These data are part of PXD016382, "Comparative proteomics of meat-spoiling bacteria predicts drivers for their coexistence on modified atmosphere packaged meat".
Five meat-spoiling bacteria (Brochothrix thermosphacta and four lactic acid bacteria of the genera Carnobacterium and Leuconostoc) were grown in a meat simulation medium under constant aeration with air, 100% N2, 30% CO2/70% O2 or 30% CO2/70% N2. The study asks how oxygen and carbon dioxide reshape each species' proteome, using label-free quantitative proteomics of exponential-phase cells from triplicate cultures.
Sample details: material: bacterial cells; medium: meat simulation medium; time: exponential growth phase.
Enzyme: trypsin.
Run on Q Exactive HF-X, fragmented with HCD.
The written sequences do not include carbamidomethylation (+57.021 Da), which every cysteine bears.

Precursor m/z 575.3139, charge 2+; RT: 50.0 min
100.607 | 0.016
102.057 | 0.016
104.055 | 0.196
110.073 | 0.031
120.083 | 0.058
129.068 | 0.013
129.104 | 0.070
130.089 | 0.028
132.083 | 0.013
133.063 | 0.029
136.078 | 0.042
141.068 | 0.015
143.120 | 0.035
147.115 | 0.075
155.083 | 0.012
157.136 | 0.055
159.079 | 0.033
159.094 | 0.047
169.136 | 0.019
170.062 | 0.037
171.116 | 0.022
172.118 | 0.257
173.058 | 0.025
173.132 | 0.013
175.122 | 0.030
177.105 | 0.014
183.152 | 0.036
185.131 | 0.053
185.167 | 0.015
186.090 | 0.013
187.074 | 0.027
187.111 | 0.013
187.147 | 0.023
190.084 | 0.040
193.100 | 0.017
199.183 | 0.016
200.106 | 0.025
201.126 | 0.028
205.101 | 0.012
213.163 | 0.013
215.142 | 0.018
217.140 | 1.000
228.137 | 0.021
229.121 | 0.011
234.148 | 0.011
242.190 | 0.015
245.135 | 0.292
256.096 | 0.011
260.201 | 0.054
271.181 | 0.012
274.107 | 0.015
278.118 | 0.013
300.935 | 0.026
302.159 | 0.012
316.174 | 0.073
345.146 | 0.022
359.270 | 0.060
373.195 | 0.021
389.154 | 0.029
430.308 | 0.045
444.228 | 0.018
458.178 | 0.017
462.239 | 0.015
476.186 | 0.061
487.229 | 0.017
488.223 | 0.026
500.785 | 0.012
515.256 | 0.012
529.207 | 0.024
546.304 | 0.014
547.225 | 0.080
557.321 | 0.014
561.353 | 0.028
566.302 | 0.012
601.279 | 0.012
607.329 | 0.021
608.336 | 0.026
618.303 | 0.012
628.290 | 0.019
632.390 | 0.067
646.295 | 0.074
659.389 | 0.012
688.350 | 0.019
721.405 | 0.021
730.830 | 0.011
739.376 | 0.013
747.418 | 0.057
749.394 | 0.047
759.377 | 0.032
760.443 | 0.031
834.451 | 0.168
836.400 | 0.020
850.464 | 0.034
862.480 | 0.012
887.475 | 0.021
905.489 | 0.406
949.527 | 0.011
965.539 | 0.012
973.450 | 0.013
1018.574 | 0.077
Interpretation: MLASDAMAVIK (99%)
Molecular formula: C49H88N12O15S2; Calculated mass: 1148.5934 Da; Precursor error: +17.3 ppm; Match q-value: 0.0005; Source protein: Glutamine--fructose-6-phosphate aminotransferase [isomerizing] (glmS, A0A2X0QFP9); Position in protein: 189-199; Termini: one end was not made by the enzyme
Peaks accounted for: a2 217.140, y9 905.489, b2 245.135, imm. M 104.055, y8 834.451, y10 1018.574, y1 147.115, b3 316.174, y1-H2O 129.104, y6 632.390, y3 359.270, y7 747.418, internal-LA-CO 157.136, y2 260.201, internal-LA 185.131, y4 430.308, internal-AV-CO 143.120, internal-AS 159.079, internal-DAMA 389.154, y1-NH3 130.089, y5 561.353, internal-DA 187.074, internal-ASDA 345.146, internal-AV 171.116, internal-AMAV 373.195, y9-H2O 887.475, internal-ASD 274.107, internal-AS-H2O 141.068, y2-H2O 242.190, internal-VI-CO 185.167, internal-VI 213.163, y10-H2O(2+) 500.785, parent-H2O(2+) 566.302, internal-MAV 302.159, internal-ASD-H2O 256.096